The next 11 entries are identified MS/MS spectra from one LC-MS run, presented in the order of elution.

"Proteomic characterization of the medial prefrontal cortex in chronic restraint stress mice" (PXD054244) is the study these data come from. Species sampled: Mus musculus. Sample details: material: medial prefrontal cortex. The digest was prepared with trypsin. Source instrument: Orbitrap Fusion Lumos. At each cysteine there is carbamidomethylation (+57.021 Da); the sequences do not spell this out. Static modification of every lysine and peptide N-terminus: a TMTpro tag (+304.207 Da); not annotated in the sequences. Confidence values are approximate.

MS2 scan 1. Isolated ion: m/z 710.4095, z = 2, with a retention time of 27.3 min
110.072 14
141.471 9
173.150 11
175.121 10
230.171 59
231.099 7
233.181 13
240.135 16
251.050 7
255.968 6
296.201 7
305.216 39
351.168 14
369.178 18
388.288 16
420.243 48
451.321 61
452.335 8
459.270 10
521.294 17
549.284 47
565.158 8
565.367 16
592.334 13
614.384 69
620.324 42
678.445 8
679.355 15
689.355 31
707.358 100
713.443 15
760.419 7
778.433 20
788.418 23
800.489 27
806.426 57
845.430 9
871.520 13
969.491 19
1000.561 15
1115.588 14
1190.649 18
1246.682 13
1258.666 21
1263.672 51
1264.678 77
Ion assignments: 305.22 (cleaved tag), 420.24 (b1), 451.32 (y1), 521.29 (a2), 549.28 (b2), 592.33 (a3), 614.38 (y2), 620.32 (b3), 689.36 (b4-18), 707.36 (b4), 713.44 (y3), 778.43 (a5), 788.42 (b5-18), 800.49 (y4), 806.43 (b5), 871.52 (y5), 969.49 (b6), 1000.56 (y6)
Proposed peptides:
1. DEASVYK (90%)
Molecular formula: C51[13C]14H104N10[15N]4O20
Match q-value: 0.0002
Protein's organism: Mus musculus

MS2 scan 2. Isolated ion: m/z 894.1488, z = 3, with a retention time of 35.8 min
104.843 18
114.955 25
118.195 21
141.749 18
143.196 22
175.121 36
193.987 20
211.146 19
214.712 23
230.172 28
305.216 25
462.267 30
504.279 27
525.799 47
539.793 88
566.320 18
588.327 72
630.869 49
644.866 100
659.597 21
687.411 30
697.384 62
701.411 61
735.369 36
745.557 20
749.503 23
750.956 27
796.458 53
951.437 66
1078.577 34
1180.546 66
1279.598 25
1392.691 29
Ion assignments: 175.12 (y1), 211.15 (PL internal), 305.22 (cleaved tag), 462.27 (y4), 504.28 (b7^2), 539.79 (b8^2), 588.33 (b9^2), 644.87 (b10^2), 701.41 (b11^2), 735.37 (y7), 951.44 (y9), 1078.58 (b8), 1180.55 (y11), 1279.60 (y12), 1392.69 (y13)
Proposed peptides:
1. RLGDSSSAPLLVTQSEGTDLSSR (90%)
Molecular formula: C105[13C]7H191N31[15N]2O42
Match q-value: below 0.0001
Protein's organism: Mus musculus

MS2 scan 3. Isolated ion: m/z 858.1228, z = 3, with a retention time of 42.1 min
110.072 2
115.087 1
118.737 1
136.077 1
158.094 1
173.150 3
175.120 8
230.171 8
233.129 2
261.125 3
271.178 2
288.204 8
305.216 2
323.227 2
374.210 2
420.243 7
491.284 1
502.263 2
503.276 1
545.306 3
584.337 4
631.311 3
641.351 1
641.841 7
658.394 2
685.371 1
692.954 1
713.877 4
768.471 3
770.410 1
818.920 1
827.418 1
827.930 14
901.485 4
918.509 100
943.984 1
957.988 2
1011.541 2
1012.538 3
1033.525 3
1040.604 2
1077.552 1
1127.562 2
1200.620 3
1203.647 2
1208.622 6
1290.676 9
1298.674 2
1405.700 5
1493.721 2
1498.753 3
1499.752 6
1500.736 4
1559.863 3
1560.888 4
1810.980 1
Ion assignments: 136.08 (immonium Y), 158.09 (y1-17), 175.12 (y1), 233.13 (PY-28 internal), 261.13 (PY internal), 271.18 (y2-17), 288.20 (y2), 305.22 (cleaved tag), 374.21 (PYI internal), 420.24 (b1), 491.28 (b2), 545.31 (y4), 584.34 (b5^2), 631.31 (PYIQE internal), 641.84 (b6^2), 658.39 (y5), 685.37 (b7^2), 713.88 (b8^2), 770.41 (b9^2), 818.92 (b10-18^2), 827.93 (b10^2), 901.49 (y7-17), 918.51 (y7), 957.99 (b12^2), 1033.53 (y8), 1203.65 (y10), 1290.68 (y11), 1405.70 (y12)
Proposed peptides:
1. DAKEDDSGLDPYIQELR (99%)
Molecular formula: C99[13C]14H180N24[15N]4O39
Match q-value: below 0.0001
Protein's organism: Mus musculus

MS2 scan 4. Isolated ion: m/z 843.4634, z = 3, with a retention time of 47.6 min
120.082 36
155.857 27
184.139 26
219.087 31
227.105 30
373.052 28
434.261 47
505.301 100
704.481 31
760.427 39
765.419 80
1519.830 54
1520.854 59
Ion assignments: 120.08 (immonium F), 227.11 (PE internal), 434.26 (b1), 505.30 (b2), 704.48 (y3), 760.43 (y10^2), 765.42 (b4), 1519.83 (y10)
Proposed peptides:
1. EAPYMLPEDVFVEKPR (90%)
Molecular formula: C104[13C]14H184N22[15N]4O32S
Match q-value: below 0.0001
Protein's organism: Mus musculus

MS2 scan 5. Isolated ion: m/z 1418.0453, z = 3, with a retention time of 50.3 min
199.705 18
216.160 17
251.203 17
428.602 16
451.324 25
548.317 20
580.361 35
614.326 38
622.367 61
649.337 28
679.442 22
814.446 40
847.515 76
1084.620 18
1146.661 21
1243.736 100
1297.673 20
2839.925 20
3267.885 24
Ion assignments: 451.32 (y1), 548.32 (b8^2), 580.36 (y2), 614.33 (b3), 622.37 (y9^2), 649.34 (b10^2), 679.44 (y3), 814.45 (b5), 847.52 (y5), 1146.66 (y8), 1243.74 (y9), 1297.67 (b10)
Proposed peptides:
1. GHDLSPLASDILTNTSGSMDEGDDYLPPTTPAVEK (90%)
Molecular formula: C171[13C]14H293N41[15N]4O66S
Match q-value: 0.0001
Protein's organism: Mus musculus

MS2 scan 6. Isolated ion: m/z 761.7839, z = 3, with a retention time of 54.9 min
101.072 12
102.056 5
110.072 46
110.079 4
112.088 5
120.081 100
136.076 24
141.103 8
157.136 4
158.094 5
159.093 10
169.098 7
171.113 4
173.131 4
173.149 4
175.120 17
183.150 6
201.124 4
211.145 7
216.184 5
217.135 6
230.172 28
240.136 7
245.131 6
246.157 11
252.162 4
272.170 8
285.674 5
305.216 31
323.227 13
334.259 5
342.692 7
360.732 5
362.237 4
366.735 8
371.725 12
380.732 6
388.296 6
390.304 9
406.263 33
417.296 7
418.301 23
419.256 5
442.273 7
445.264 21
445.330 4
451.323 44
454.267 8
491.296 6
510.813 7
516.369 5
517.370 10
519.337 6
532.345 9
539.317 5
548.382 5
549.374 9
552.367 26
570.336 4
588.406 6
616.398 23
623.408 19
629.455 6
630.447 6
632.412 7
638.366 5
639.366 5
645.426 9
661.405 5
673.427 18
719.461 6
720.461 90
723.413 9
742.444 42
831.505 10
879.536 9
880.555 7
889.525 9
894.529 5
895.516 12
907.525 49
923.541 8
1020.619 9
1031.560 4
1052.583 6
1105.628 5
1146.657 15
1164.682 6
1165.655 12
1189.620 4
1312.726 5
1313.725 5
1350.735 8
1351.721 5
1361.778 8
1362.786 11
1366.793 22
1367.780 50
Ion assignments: 101.07 (immonium Q), 120.08 (immonium F), 305.22 (cleaved tag), 360.73 (y4^2), 406.26 (b1), 451.32 (y1), 552.37 (y2), 588.41 (a3), 616.40 (b3), 623.41 (y3), 645.43 (a4), 673.43 (b4), 720.46 (y4), 742.44 (b5-18), 831.51 (y5-17), 879.54 (a6), 889.53 (b6-18), 907.53 (b6), 1020.62 (b7), 1146.66 (b9-18)
Proposed peptides:
1. TPIGSFLGSLASQPATK (99%)
Molecular formula: C91[13C]14H173N21[15N]4O30
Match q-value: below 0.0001
Protein's organism: Mus musculus

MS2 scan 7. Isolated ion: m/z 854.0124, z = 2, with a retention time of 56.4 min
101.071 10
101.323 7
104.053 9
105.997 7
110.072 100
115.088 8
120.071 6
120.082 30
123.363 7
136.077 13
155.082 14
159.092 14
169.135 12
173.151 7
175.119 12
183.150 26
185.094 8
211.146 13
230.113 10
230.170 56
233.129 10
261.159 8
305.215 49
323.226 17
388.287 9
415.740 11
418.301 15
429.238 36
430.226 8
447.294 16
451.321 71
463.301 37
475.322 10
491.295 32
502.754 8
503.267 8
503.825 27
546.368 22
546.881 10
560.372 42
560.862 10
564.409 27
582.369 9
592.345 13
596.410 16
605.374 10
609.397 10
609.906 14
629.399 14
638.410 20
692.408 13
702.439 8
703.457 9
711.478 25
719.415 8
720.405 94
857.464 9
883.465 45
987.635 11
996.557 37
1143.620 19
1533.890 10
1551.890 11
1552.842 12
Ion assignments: 101.07 (immonium Q), 120.08 (immonium F), 136.08 (immonium Y), 159.09 (immonium W), 305.22 (cleaved tag), 451.32 (y1), 463.30 (a1), 491.30 (b1), 564.41 (y2), 592.35 (b2), 692.41 (a3), 711.48 (y3), 720.41 (b3), 883.47 (b4), 987.64 (y5), 996.56 (b5), 1143.62 (b6)
Proposed peptides:
1. WTQYLFIK (99%)
Molecular formula: C72[13C]14H129N13[15N]4O18
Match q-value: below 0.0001
Protein's organism: Mus musculus

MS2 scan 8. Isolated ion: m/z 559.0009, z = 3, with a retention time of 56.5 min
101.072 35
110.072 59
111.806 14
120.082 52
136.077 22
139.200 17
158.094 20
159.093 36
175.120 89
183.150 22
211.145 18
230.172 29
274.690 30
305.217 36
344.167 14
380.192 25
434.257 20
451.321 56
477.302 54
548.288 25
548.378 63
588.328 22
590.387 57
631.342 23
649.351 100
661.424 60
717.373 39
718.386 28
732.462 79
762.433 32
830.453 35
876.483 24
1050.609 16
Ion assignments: 110.07 (immonium H), 136.08 (immonium Y), 158.09 (y1-17), 175.12 (y1), 305.22 (cleaved tag), 380.19 (IEH internal), 477.30 (b2), 588.33 (y4), 590.39 (b3), 661.42 (b4), 717.37 (y5), 732.46 (b5), 830.45 (y6)
Proposed peptides:
1. ATLAALIEHLYR (99%)
Molecular formula: C71[13C]7H128N18[15N]2O20
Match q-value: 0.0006
Protein's organism: Mus musculus

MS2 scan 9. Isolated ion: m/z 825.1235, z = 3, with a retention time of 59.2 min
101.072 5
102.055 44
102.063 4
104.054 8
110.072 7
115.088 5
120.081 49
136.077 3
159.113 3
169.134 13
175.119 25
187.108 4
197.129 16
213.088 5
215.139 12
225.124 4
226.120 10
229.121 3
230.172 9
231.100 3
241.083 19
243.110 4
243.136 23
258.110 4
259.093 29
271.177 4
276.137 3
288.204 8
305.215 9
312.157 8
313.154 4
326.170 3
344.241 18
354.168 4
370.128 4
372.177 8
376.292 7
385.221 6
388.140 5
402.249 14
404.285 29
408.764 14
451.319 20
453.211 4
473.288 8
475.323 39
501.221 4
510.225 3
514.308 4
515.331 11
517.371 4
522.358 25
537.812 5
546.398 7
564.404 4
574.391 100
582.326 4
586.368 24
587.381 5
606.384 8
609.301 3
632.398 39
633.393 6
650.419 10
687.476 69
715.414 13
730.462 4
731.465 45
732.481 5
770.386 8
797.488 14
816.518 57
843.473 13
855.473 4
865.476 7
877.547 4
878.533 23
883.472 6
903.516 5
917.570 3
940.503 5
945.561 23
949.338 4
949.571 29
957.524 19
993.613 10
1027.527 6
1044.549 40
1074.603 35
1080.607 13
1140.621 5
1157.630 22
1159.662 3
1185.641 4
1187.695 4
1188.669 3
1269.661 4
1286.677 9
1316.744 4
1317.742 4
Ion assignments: 101.07 (immonium Q), 102.06 (immonium E), 175.12 (y1), 215.14 (LE-28 internal), 225.12 (LE-18 internal), 231.10 (EE-28 internal), 241.08 (EE-18 internal), 243.11 (NQ internal), 243.14 (LE internal), 258.11 (QE internal), 259.09 (EE internal), 271.18 (y2-17), 288.20 (y2), 305.22 (cleaved tag), 354.17 (LEE-18 internal), 370.13 (EEE-18 internal), 372.18 (LEE internal), 376.29 (a1), 385.22 (y3-17), 388.14 (EEE internal), 402.25 (y3), 404.29 (b1), 475.32 (b2), 501.22 (LEEE internal), 515.33 (y4), 546.40 (a3), 574.39 (b3), 586.37 (y5), 687.48 (b4), 715.41 (y6), 816.52 (b5), 843.47 (y7), 917.57 (a6), 945.56 (b6), 957.52 (y8), 1027.53 (y9-17), 1044.55 (y9), 1074.60 (b7), 1157.63 (y10), 1187.70 (b8), 1269.66 (y11-17), 1286.68 (y11), 1316.74 (b9), 1317.74 (b9 M+1)
Proposed peptides:
1. VAVLEEELELSNQEALNLR (99%)
Molecular formula: C101[13C]7H182N26[15N]2O37
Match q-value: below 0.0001
Protein's organism: Mus musculus
Probable co-eluting peptide: VIDVFAMPQSGTGVSVEAVDPVFQAK, charge 4, m/z 825.70; its peaks: 451.32 (y1), 517.37 (b2), 522.36 (y2), 632.40 (b3), 650.42 (y3), 731.47 (b4), 797.49 (y4), 878.53 (b5), 949.57 (b6), 993.61 (y6), 1080.61 (b7)

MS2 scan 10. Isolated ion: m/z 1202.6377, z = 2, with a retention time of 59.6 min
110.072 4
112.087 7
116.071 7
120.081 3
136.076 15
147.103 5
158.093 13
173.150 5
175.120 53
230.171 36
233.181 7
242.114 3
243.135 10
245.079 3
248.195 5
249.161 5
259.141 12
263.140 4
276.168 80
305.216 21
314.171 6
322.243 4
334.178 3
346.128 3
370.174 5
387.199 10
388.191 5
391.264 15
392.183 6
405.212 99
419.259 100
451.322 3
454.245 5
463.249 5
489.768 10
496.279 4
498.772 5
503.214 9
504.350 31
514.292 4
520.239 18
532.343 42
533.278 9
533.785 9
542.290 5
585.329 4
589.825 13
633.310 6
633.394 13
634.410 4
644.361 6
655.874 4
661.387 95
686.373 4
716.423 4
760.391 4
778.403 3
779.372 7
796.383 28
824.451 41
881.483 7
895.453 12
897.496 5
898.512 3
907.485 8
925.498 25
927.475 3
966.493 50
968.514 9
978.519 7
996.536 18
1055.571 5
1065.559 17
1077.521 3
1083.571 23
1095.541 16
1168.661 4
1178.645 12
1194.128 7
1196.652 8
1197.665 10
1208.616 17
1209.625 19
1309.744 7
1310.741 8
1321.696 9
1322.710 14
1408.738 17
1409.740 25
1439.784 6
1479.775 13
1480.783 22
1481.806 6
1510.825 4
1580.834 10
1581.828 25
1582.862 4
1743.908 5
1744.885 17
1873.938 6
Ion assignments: 112.09 (immonium R-17), 136.08 (immonium Y), 158.09 (y1-17), 175.12 (y1), 243.14 (LE internal), 245.08 (DE internal), 259.14 (y2-17), 263.14 (VY internal), 276.17 (y2), 305.22 (cleaved tag), 314.17 (LEA internal), 334.18 (AVY internal), 346.13 (DET internal), 387.20 (y3-18), 391.26 (a1), 392.18 (YID internal), 405.21 (y3), 419.26 (b1), 503.21 (y4-17), 504.35 (a2), 520.24 (y4), 532.34 (b2), 633.39 (a3), 644.36 (b3-17), 661.39 (b3), 796.38 (y6), 824.45 (b4), 895.45 (y7), 907.49 (b5-18), 925.50 (b5), 966.49 (y8), 978.52 (b6-18), 996.54 (b6), 1055.57 (a7), 1065.56 (b7-18), 1077.52 (y9-18), 1083.57 (b7), 1095.54 (y9), 1168.66 (a8), 1178.65 (b8-18), 1194.13 (precursor-17^2), 1196.65 (b8), 1197.67 (b8 M+1), 1208.62 (y10), 1209.63 (y10 M+1), 1309.74 (b9), 1310.74 (b9 M+1), 1321.70 (y11), 1322.71 (y11 M+1), 1408.74 (y12), 1409.74 (y12 M+1), 1479.78 (y13), 1480.78 (y13 M+1), 1580.83 (y14)
Proposed peptides:
1. NLEYTASLLEAVYIDETR (99%)
Molecular formula: C101[13C]7H171N23[15N]2O36
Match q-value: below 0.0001
Protein's organism: Mus musculus

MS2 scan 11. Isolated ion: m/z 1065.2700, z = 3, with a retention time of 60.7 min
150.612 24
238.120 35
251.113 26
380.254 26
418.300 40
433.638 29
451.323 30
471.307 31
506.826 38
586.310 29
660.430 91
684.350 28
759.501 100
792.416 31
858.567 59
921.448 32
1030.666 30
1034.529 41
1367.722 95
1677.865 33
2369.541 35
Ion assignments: 418.30 (b1), 586.31 (y10^2), 660.43 (b3), 684.35 (y12^2), 759.50 (b4), 792.42 (y7), 858.57 (b5), 921.45 (y8), 1030.67 (b7), 1034.53 (y9), 1367.72 (y12)
Proposed peptides:
1. LLEVVTAISDIPTGIPVHLELASMTNR (90%)
Molecular formula: C136[13C]7H242N34[15N]2O43S
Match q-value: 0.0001
Protein's organism: Mus musculus